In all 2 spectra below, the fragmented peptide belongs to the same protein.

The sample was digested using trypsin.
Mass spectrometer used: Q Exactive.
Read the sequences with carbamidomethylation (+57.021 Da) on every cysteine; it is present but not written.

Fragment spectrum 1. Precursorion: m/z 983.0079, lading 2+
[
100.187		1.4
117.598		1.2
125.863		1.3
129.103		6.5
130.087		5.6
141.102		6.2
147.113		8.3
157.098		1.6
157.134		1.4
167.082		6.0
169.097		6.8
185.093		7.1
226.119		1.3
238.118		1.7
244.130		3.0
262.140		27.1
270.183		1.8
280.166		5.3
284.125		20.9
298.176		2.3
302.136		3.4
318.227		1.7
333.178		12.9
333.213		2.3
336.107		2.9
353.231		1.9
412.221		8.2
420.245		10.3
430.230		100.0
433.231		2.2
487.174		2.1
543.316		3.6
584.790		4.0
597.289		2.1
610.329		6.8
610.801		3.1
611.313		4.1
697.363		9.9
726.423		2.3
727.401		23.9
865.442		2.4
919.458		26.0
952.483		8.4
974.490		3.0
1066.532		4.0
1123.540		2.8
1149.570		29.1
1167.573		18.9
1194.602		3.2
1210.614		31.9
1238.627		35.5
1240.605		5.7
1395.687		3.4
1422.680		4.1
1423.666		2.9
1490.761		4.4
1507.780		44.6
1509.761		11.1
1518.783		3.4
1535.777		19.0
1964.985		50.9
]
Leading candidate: RPVQESPASNTAPSLPADK
Conf.: secure
Alternative assignments: none
Identified fragments: 147.113 [y1] | 262.140 [y2] | 333.178 [y3] | 430.230 [y4] | 543.316 [y5] | 727.401 [y7] | 353.231 [b3] | 610.329 [b5] | 697.363 [b6] | 865.442 [b8] | 952.483 [b9] | 1066.532 [b10] | 1167.573 [b11] | 1238.627 [b12] | 1422.680 [b14] | 1535.777 [b15] | 129.103 [y1-H2O] | 130.087 [y1-NH3] | 244.130 [y2-H2O] | 412.221 [y4-H2O] | 1149.570 [b11-H2O] | 610.801 [b12-H2O 2+] | 1518.783 [b15-NH3] | 1210.614 [a12] | 1507.780 [a15] | 974.490 [parent-NH3 2+] | 141.102 [PA-CO internal] | 157.098 [SP-CO internal] | 167.082 [SP-H2O internal] | 169.097 [PA internal] | 185.093 [SP internal] | 280.166 [PSL-H2O internal] | 284.125 [PAD internal] | 298.176 [PSL internal]

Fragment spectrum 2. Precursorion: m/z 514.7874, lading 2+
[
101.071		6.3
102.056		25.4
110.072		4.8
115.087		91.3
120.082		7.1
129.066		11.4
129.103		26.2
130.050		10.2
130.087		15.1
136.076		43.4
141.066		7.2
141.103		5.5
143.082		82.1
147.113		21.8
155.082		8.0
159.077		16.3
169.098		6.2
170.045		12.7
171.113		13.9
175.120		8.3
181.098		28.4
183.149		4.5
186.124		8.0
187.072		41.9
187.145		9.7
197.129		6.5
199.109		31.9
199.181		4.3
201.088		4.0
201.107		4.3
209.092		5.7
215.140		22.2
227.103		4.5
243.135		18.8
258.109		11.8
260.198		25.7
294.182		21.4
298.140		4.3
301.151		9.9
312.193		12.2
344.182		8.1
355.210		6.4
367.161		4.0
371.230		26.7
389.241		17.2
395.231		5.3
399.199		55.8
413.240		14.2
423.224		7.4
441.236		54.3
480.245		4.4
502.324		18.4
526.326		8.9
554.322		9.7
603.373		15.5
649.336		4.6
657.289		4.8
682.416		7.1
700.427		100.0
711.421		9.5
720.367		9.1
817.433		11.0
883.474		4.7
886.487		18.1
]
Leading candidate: AAGEPTIELK
Conf.: secure
Alternative assignments: none
Identified fragments: 147.113 [y1] | 260.198 [y2] | 389.241 [y3] | 502.324 [y4] | 603.373 [y5] | 700.427 [y6] | 886.487 [y8] | 143.082 [b2] | 129.103 [y1-H2O] | 130.087 [y1-NH3] | 371.230 [y3-H2O] | 682.416 [y6-H2O] | 115.087 [a2] | 258.109 [AGE internal] | 294.182 [PTI-H2O internal] | 312.193 [PTI internal] | 344.182 [TIE internal] | 441.236 [EPTI internal] | 554.322 [PTIEL internal] | 102.056 [immonium E]

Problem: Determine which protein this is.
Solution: LysM domain-containing protein (HMPREF9195_00644, A0AA87TFU2, Treponema medium).

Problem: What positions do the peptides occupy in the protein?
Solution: AAGEPTIELK (69-78), RPVQESPASNTAPSLPADK (220-238).

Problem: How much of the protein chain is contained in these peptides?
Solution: 8% (29 of 344 residues).